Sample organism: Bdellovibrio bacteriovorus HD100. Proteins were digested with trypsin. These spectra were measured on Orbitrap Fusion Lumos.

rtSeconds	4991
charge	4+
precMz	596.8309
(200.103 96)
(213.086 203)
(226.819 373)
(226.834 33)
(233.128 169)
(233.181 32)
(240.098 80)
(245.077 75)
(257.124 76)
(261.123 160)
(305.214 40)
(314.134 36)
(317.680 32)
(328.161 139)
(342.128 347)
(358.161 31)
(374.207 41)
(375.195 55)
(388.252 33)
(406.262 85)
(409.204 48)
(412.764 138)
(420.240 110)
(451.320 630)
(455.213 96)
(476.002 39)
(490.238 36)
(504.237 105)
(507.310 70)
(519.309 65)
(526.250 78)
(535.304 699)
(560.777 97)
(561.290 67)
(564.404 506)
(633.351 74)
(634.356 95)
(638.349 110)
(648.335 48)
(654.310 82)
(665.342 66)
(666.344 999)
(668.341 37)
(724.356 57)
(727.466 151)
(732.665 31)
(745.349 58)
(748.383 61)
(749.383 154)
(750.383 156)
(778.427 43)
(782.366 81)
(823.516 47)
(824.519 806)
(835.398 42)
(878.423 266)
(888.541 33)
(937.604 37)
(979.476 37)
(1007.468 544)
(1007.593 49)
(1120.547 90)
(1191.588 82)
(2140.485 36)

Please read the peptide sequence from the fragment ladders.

From precursor m/z 596.8309 and charge 4+, the neutral mass comes to 2383.294 Da.

Take water plus a proton (19.018) as the start and read the y series from the C-terminus:
y1 451.320: +432.302 = K(+304.21)
y2 564.404: +113.084 = L/I
y3 727.466: +163.062 = Y
y4 824.519: +97.053 = P
y5 937.604: +113.085 = L/I
Final y -> MH+: 1446.70 = a gap of unknown composition

In the b series, reading runs from the N-terminus and begins at a proton (1.007):
b1 406.262: +405.255 = T with the terminal +304.21
b2 535.304: +129.042 = E
b3 666.344: +131.040 = M
b5 878.423: +212.079 = possibly D + P (order not shown)
b6 1007.468: +129.045 = E
b7 1120.547: +113.079 = L/I
b8 1191.588: +71.041 = A

The complement of y 937.604 lies 256.12 from b 1191.588: a mass that would fit Q + Q

That gives [TMTpro]-TEM[gap 212.079]ELA[gap 256.12]LPYLK[TMTpro]; these steps do not settle the rest. L is written for L/I.

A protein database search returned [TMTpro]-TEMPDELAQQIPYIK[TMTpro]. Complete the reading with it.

PD accounts for the 212.079 gap (calc. 212.080).
QQ accounts for the 256.12 gap (calc. 256.117).
Peptide mass: 2383.295 Da (calculated).

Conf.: secure
Fragment matches: 200.103 (int. AQ), 213.086 (int. PD), 233.128 (int. PY-CO), 245.077 (int. DE), 257.124 (int. QQ), 261.123 (int. PY), 305.214 (tag ion), 328.161 (int. AQQ), 342.128 (int. PDE), 358.161 (int. DEL), 374.207 (int. IPY), 406.262 (b1+), 412.764 (y4++), 451.320 (y1+), 455.213 (int. PDEL), 507.310 (a2+), 526.250 (int. PDELA), 535.304 (b2+), 564.404 (y2+), 638.349 (a3+), 648.335 (b3-H2O+), 654.310 (int. PDELAQ), 666.344 (b3+), 727.466 (y3+), 824.519 (y4+), 878.423 (b5+), 937.604 (y5+), 979.476 (a6+), 1007.468 (b6+), 1120.547 (b7+), 1191.588 (b8+)